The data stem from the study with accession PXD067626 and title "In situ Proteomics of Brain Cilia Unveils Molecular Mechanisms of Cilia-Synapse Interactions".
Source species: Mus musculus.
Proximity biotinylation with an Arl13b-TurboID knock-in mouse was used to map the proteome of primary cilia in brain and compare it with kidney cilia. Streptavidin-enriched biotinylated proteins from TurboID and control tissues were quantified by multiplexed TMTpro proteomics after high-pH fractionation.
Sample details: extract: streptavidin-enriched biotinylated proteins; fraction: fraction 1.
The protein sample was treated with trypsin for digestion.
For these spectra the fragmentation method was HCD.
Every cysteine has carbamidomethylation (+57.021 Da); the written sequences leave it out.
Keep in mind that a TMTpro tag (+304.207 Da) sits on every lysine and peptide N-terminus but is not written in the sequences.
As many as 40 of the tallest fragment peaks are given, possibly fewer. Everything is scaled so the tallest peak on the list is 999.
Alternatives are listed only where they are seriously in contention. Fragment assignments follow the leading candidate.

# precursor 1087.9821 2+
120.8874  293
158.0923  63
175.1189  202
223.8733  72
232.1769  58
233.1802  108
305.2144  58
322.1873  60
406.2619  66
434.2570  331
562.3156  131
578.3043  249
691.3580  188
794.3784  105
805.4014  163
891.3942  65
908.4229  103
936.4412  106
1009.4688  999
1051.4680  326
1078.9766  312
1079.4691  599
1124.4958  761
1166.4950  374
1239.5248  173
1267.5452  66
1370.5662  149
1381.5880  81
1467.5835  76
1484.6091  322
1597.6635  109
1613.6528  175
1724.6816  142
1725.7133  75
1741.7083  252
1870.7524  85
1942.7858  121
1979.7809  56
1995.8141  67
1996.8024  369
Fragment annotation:
- 175.1189: y1
- 322.1873: y2
- 578.3043: y4
- 794.3784: y6
- 908.4229: y7
- 1009.4688: y8
- 1124.4958: y9
- 1239.5248: y10
- 1370.5662: y11
- 1484.6091: y12
- 1613.6528: y13
- 1741.7083: y14
- 434.2570: b1
- 562.3156: b2
- 691.3580: b3
- 805.4014: b4
- 936.4412: b5
- 1051.4680: b6
- 1166.4950: b7
- 1267.5452: b8
- 1381.5880: b9
- 1597.6635: b11
- 1725.7133: b12
- 158.0923: y1-NH3
- 891.3942: y7-NH3
- 1467.5835: y12-NH3
- 1724.6816: y14-NH3
- 406.2619: a1
- 1078.9766: p-H2O^2+
- 1079.4691: p-NH3^2+
- 305.2144: intact tag
Hits: {"EQENMDDTNSEQQFR": "near certain, 99%"}
Theoretical neutral mass: 2173.9507 Da
Bonds covered: 13 of 14
From protein: Protein furry homolog (Fry, E9Q8I9)
Location: 2450-2464
Order not fixed by the main ion series: S10-E11